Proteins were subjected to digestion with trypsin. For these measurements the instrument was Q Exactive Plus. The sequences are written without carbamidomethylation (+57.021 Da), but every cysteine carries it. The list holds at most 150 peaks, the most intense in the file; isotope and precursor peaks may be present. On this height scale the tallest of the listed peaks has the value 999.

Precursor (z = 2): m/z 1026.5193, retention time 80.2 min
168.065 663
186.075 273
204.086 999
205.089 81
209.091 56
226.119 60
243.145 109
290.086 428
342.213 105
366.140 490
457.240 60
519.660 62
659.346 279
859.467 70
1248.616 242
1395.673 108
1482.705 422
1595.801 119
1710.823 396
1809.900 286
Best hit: NKVDLSFSSSQSLPASQTR
Match probability: 0.90
Chemical formula: C86H142N26O32; Theoretical neutral mass: 2051.0283 Da; Precursor error: -2.1 ppm; Intensity explained: 43%; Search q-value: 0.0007; Residues the ladder does not order: N1-K2, S8-Q11, S12-L13, P14-R19
Peak assignments:
226.119: b2-NH3
243.145: b2
342.213: b3
457.240: b4
659.346: y6
859.467: y8
1248.616: y12
1395.673: y13
1482.705: y14
1595.801: y15
1710.823: y16
1809.900: y17